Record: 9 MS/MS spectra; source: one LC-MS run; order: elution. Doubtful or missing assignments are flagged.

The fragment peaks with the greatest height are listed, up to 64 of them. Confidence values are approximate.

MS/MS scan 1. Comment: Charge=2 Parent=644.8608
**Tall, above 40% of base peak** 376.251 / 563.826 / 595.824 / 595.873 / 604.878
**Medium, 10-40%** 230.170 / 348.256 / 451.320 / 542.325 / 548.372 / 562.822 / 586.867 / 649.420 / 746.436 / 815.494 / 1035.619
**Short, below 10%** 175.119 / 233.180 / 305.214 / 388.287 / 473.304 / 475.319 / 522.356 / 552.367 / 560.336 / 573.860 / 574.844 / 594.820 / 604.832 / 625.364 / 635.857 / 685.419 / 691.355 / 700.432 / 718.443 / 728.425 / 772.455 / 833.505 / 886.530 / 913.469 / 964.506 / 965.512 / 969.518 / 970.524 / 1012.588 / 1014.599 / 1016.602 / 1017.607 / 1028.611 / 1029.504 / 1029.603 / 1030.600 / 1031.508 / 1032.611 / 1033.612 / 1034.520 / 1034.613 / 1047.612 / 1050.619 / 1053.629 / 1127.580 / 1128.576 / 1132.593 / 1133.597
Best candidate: unidentified

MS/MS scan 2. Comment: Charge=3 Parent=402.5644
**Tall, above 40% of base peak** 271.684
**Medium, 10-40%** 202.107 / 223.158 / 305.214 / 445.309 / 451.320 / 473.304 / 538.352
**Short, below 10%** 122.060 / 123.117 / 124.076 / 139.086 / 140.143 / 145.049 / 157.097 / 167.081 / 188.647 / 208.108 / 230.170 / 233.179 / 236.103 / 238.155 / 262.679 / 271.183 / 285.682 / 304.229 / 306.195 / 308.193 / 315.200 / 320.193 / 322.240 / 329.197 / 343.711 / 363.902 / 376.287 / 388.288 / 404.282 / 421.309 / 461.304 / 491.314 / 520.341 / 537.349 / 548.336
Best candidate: no peptide assigned

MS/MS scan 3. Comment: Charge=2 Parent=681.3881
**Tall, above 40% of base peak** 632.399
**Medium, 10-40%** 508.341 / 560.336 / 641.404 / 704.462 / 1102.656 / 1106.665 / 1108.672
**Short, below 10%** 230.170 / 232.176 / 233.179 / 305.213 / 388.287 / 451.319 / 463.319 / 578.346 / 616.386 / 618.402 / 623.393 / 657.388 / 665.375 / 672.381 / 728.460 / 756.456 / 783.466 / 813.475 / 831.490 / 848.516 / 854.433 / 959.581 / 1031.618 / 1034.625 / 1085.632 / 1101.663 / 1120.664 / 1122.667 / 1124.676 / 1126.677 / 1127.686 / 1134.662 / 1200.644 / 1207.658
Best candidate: none found

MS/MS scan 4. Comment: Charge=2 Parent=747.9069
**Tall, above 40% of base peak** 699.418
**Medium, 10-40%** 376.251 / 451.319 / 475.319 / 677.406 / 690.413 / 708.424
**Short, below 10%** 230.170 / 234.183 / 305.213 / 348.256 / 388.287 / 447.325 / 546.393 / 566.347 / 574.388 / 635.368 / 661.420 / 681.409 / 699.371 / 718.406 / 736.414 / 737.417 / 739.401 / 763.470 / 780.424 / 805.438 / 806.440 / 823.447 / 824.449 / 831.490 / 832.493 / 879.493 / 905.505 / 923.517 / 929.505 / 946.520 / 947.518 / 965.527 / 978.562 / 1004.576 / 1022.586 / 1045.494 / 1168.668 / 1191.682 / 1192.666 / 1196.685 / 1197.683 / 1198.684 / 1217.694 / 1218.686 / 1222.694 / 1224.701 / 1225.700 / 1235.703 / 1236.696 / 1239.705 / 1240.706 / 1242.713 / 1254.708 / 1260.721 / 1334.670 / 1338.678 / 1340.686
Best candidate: [TMTpro]-AVVSTS[Phospho]DK[TMTpro] (prob. 75%); or [TMTpro]-AVVST[Phospho]SDK[TMTpro] (prob. 20%)
Positional isomers that this scan does not fully resolve.
Protein: Receptor-type tyrosine-protein phosphatase epsilon (PTPRE, P23469) | Position in protein: 77-84
Labelled peaks (first sequence):
| m/z | ion |
|---|---|
| 305.213 | intact tag |
| 348.256 | a1 |
| 376.251 | b1 |
| 447.325 | a2 |
| 451.319 | y1 |
| 475.319 | b2 |
| 546.393 | a3 |
| 566.347 | y2 |
| 574.388 | b3 |
| 635.368 | y3-H3PO4 |
| 661.420 | b4 |
| 736.414 | y4-H3PO4 |
| 823.447 | y5-H3PO4 |
| 831.490 | b6-H3PO4 |
| 946.520 | b7-H3PO4 |

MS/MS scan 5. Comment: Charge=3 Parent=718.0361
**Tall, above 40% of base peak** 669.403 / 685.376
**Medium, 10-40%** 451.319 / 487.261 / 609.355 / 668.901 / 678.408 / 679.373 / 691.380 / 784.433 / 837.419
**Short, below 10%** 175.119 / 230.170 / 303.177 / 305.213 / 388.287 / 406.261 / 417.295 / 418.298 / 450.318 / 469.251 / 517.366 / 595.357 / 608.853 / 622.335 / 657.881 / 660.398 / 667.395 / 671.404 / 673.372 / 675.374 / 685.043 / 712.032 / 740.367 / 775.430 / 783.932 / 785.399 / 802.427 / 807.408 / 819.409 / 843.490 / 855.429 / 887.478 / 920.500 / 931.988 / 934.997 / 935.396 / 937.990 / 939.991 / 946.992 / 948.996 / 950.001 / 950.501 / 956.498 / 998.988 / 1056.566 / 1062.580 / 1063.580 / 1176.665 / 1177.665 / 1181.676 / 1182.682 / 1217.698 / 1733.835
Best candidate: [TMTpro]-TSEYK[TMTpro]PPSS[Phospho]PSQR (prob. 90%); or [TMTpro]-TSEYK[TMTpro]PPS[Phospho]SPSQR (prob. 10%)
Positional isomers that this scan does not fully resolve.
Precursor mass error: +0.3 ppm | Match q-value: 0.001 | Protein: Kinesin-like protein KIF26B (KIF26B, Q2KJY2) | Position in protein: 1076-1088
Labelled peaks (first sequence):
| m/z | ion |
|---|---|
| 175.119 | y1 |
| 303.177 | y2 |
| 305.213 | intact tag |
| 406.261 | b1 |
| 469.251 | y4-H2O |
| 487.261 | y4 |
| 609.355 | b5++ |
| 622.335 | b3 |
| 657.881 | b6++ |
| 685.376 | precursor-H3PO4+++ |
| 712.032 | precursor-H2O+++ |
| 740.367 | y7-H3PO4 |
| 784.433 | b9-H3PO4++ |
| 785.399 | b4 |
| 837.419 | y8-H3PO4 |
| 935.396 | y8 |
| 1217.698 | b5 |

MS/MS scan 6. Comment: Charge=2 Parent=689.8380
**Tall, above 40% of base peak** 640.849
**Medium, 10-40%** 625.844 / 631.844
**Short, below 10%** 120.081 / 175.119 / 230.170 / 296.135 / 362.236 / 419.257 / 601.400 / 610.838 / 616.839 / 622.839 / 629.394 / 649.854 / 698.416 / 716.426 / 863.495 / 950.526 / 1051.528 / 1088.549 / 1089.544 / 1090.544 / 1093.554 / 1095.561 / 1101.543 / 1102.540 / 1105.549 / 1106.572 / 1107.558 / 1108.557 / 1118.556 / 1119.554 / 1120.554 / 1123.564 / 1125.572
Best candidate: [TMTpro]-GGPISFSS[Phospho]SR (prob. 50%); or [TMTpro]-GGPISFSSS[Phospho]R (prob. 45%)
Positional isomers that this scan does not fully resolve.
Protein: Myosin-10 (MYH10, P35580) | Position in protein: 1931-1940
Labelled peaks (first sequence):
| m/z | ion |
|---|---|
| 120.081 | Imm-F |
| 175.119 | y1 |
| 362.236 | b1 |
| 419.257 | b2 |
| 601.400 | a4 |
| 629.394 | b4 |
| 640.849 | precursor-H3PO4++ |
| 698.416 | b5-H2O |
| 716.426 | b5 |
| 863.495 | b6 |
| 950.526 | b7 |
| 1106.572 | b9-H3PO4 |

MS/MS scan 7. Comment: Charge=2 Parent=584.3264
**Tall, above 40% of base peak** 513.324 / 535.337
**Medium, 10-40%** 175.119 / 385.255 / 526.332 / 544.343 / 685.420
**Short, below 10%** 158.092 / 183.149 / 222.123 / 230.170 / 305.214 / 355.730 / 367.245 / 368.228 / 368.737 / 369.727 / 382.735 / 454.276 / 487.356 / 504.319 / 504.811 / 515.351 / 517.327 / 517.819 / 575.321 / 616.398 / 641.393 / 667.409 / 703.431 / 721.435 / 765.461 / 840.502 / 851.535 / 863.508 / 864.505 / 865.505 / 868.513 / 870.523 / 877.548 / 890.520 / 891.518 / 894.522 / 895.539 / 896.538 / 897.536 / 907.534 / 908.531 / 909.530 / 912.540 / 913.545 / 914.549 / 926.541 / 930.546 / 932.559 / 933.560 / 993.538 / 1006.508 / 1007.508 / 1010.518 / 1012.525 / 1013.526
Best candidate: [TMTpro]-PLTS[Phospho]PLR (prob. 60%)
Labelled peaks:
| m/z | ion |
|---|---|
| 158.092 | y1-NH3 |
| 175.119 | y1 |
| 305.214 | intact tag |
| 367.245 | y3-H2O |
| 368.228 | y3-NH3 |
| 385.255 | y3 |
| 454.276 | y4-H3PO4 |
| 487.356 | a2 |
| 515.351 | b2 |
| 535.337 | precursor-H3PO4++ |
| 575.321 | precursor-H2O++ |
| 616.398 | b3 |
| 685.420 | b4-H3PO4 |
| 993.538 | b6 |

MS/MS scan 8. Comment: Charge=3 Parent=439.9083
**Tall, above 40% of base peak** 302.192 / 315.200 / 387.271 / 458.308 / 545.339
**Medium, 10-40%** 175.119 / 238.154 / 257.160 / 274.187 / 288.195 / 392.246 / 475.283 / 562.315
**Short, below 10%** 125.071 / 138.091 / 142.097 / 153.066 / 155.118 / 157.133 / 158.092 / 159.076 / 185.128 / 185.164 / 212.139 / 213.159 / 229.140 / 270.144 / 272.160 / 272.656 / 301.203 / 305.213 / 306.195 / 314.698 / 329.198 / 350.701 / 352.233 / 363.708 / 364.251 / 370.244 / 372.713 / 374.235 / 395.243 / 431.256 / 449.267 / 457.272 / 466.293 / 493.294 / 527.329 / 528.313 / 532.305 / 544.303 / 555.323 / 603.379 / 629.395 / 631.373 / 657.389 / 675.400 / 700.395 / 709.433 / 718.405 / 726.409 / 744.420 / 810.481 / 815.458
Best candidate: [TMTpro]-STS[Phospho]LSALVR (prob. 95%)
Precursor mass error: +0.4 ppm | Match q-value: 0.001 | Protein: DENN domain-containing protein 4C (DENND4C, Q5VZ89) | Position in protein: 1323-1331
Labelled peaks:
| m/z | ion |
|---|---|
| 157.133 | int. AL-CO |
| 158.092 | y1-NH3 |
| 159.076 | int. SA |
| 175.119 | y1 |
| 185.128 | int. AL |
| 185.164 | int. LV-CO |
| 213.159 | int. LV |
| 257.160 | y2-NH3 |
| 272.160 | int. LSA |
| 274.187 | y2 |
| 305.213 | intact tag |
| 364.251 | a1 |
| 370.244 | y3-NH3 |
| 387.271 | y3 |
| 392.246 | b1 |
| 458.308 | y4 |
| 475.283 | b2-H2O |
| 493.294 | b2 |
| 527.329 | y5-H2O |
| 528.313 | y5-NH3 |
| 545.339 | y5 |
| 562.315 | b3-H3PO4 |
| 675.400 | b4-H3PO4 |

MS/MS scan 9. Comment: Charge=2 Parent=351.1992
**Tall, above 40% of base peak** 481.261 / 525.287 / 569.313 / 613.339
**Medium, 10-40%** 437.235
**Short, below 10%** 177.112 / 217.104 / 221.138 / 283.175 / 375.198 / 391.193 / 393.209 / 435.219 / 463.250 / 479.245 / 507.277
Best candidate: unassigned

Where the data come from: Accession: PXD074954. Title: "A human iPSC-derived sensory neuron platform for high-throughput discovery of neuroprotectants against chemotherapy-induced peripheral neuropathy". This sample is of Homo sapiens origin. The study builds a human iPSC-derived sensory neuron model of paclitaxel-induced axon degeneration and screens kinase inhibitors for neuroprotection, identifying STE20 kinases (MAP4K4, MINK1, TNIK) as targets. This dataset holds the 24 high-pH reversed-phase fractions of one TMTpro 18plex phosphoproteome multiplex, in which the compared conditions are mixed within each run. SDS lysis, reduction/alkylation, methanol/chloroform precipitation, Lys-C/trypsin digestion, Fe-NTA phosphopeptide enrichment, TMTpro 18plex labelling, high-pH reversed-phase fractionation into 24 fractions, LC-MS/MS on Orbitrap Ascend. Enzyme used for proteolysis: trypsin. Spectra from Orbitrap Ascend, fragmentation method HCD.